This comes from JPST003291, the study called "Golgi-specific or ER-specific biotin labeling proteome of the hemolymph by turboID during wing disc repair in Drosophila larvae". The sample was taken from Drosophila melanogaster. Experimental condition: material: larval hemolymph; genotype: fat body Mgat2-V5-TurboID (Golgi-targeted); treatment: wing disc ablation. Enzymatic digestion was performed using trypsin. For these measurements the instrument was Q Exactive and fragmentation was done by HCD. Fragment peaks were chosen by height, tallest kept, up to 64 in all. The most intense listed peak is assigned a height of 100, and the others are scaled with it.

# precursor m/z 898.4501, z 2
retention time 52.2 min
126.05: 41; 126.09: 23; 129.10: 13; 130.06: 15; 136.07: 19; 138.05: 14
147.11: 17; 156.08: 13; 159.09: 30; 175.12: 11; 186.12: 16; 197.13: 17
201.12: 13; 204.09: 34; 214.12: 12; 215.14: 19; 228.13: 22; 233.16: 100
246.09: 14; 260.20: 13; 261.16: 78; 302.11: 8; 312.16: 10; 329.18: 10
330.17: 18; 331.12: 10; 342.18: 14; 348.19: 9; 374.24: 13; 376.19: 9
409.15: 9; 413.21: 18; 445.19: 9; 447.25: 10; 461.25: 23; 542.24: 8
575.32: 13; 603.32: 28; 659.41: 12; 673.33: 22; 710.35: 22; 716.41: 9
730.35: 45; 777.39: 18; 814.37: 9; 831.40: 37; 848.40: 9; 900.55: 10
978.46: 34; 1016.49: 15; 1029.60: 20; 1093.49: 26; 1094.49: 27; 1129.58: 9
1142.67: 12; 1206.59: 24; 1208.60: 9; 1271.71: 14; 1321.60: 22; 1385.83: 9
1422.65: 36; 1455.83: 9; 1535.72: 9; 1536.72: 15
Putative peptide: FLLTDLDFTGPDWQK - 0.99
Modifications: none | Elemental formula: C85H122N18O25 | Monoisotopic mass: 1794.8829 Da | Protein match: Cellular repressor of E1A-stimulated genes CREG (CREG, O76804) | Position in protein: 95-109 | Species: Drosophila melanogaster | Observed mass: 1794.886 Da
Labelled peaks:
y1-H2O: 129.10
y1: 147.11
W immonium: 159.09
internal LT-H2O: 197.13
internal LT: 215.14
a2: 233.16
b2: 261.16
internal DW: 302.11
internal LTD-H2O: 312.16
internal LTD: 330.17
b3: 374.24
internal TDLD: 445.19
y3: 461.25
y5: 673.33
y6: 730.35
y7-NH3: 814.37
y7: 831.40
y8: 978.46
y9: 1093.49
y9 M+1: 1094.49
y10: 1206.59
y11: 1321.60
y12: 1422.65
y13: 1535.72
y13 M+1: 1536.72